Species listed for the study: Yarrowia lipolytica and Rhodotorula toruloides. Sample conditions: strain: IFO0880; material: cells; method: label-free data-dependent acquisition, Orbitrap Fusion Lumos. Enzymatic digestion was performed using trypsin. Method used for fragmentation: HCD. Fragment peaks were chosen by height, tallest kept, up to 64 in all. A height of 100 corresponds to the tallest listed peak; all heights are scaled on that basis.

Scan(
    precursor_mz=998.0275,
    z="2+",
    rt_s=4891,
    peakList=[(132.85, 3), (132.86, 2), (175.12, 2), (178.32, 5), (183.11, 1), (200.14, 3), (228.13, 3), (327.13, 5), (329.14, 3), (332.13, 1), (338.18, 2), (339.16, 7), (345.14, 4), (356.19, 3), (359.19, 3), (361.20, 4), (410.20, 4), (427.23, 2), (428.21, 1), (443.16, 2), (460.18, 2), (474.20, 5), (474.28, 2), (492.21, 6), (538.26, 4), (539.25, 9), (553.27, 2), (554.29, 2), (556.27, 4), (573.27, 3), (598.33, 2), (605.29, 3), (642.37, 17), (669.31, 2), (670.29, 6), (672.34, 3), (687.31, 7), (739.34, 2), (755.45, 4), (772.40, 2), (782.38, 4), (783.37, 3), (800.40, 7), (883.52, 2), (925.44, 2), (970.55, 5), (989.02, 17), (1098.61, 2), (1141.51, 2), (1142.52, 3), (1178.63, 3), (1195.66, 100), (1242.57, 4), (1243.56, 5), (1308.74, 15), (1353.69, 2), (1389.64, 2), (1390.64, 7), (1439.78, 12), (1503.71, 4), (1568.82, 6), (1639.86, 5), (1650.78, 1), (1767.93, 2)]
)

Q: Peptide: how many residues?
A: 17 amino acid residues.

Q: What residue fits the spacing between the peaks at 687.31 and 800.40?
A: The observed gap, 113.09, agrees with the residue mass of leucine or isoleucine (L/I), 113.08.

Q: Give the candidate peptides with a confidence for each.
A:
1. QVQAEMLPQSQLPALWR, probability 99%

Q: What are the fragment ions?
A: y1 (175.12), a2 (200.14), b2 (228.13), QAE internal (329.14), AEM internal (332.13), b3-H2O (338.18), b3-NH3 (339.16), b3 (356.19), y2 (361.20), b4-NH3 (410.20), b4 (427.23), VQAE internal (428.21), QAEM internal (460.18), y3 (474.28), b5-H2O (538.26), b5-NH3 (539.25), PQSQL internal (554.29), b5 (556.27), y10²⁺ (598.33), y5 (642.37), b6-H2O (669.31), b6-NH3 (670.29), b6 (687.31), y6 (755.45), a7 (772.40), b7-H2O (782.38), b7-NH3 (783.37), b7 (800.40), y7 (883.52), y8 (970.55), precursor-H2O²⁺ (989.02), y9 (1098.61), y10-NH3 (1178.63), y10 (1195.66), y11 (1308.74), b12 (1353.69), y12 (1439.78), y13 (1568.82), y14 (1639.86), y15 (1767.93)

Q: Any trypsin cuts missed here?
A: No site was missed.